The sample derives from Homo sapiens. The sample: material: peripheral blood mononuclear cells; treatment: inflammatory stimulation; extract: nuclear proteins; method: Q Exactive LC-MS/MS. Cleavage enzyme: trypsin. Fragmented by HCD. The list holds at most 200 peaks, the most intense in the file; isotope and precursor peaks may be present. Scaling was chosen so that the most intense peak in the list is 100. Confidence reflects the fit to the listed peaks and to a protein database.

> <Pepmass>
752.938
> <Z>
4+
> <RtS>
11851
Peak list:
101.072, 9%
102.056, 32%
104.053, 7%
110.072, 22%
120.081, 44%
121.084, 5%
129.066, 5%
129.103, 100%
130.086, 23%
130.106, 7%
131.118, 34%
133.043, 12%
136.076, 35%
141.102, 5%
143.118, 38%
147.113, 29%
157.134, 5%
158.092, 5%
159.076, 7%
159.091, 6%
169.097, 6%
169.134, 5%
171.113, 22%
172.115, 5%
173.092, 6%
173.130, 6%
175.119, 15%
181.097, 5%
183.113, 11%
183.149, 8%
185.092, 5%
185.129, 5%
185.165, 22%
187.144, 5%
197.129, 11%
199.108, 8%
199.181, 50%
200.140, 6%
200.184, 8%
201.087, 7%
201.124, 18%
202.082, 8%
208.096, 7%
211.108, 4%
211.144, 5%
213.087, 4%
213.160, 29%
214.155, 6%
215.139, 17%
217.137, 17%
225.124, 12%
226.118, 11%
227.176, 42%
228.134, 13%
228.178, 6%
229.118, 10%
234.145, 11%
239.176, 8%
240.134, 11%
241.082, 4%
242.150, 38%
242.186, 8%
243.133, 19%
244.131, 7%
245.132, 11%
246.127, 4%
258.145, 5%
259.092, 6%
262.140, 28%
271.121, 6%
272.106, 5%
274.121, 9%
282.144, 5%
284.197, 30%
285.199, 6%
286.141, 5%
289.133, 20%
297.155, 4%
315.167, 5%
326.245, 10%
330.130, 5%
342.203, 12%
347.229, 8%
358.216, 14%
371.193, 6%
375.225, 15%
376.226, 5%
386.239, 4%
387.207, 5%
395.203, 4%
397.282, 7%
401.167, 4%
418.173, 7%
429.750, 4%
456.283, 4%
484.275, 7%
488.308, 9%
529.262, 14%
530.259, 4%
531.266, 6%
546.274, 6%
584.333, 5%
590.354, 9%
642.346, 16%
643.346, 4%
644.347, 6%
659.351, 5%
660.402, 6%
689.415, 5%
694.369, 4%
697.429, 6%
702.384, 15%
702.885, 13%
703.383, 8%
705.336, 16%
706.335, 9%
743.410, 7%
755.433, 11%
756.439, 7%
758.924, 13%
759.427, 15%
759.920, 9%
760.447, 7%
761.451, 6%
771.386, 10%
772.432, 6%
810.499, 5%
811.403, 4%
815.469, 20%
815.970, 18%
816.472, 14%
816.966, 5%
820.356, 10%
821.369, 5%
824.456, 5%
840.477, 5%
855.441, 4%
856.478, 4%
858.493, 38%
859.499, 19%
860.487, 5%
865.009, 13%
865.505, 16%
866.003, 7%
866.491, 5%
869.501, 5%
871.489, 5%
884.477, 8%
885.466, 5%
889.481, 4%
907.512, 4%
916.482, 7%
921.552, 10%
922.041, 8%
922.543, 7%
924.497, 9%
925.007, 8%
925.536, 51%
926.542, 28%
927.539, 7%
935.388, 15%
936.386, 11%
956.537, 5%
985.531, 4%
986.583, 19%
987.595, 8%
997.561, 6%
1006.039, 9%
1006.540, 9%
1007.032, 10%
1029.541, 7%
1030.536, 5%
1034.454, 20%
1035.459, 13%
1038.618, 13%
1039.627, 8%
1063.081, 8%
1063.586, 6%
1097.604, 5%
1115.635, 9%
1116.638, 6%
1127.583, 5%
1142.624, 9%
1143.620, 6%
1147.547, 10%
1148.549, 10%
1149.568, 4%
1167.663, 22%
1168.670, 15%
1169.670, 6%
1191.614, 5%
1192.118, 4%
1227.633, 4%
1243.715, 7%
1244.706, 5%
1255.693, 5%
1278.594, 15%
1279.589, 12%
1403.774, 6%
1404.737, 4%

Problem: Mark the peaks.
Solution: 147.113 y1 +K | 262.140 y2 +D | 375.225 y3 +L | 488.308 y4 +L | 858.493 y8 | 429.750 y8(2+) | 986.583 y9 +K | 1115.635 y10 +E | 702.384 y12(2+) +C[Carbamidomethyl]K | 758.924 y13(2+) +L | 815.469 y14(2+) +L | 865.009 y15(2+) +V | 921.552 y16(2+) +L | 871.489 y23(3+) | 171.113 b2 +GL | 284.197 b3 +L | 397.282 b4 +L | 697.429 b7 +KGD | 925.536 b9 +LD | 1038.618 b10 +L | 1167.663 b11 +E | 584.333 b11(2+) | 129.103 y1-H2O | 130.086 y1-NH3 | 244.131 y2-H2O | 840.477 y8-H2O | 143.118 a2 | 286.141 int GDL | 326.245 int LVL | 342.203 int LDL | 371.193 int PTTA | 386.239 int KEK | 387.207 int LLC[Carbamidomethyl] | 401.167 int GDLD | 418.173 int C[Carbamidomethyl]KE | 484.275 int PTTAL | 546.274 int C[Carbamidomethyl]KEK | 102.056 Imm-E | 133.043 Imm-C(cam) | 130.106 y1-H2O+i | 172.115 b2+i | 285.199 b3+i | 376.226 y3+i | 702.885 y12(2+)+i | 703.383 y12(2+)+2i | 759.427 y13(2+)+i | 815.970 y14(2+)+i | 816.472 y14(2+)+2i | 859.499 y8+i | 865.505 y15(2+)+i | 866.003 y15(2+)+2i | 926.542 b9+i | 927.539 b9+2i | 1039.627 b10+i | 1116.638 y10+i | 1168.670 b11+i | 1169.670 b11+2i

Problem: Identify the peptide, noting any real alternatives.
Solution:
1. GLLLKGDLDLELVLLC[Carbamidomethyl]KEKPTTALLDK - 99%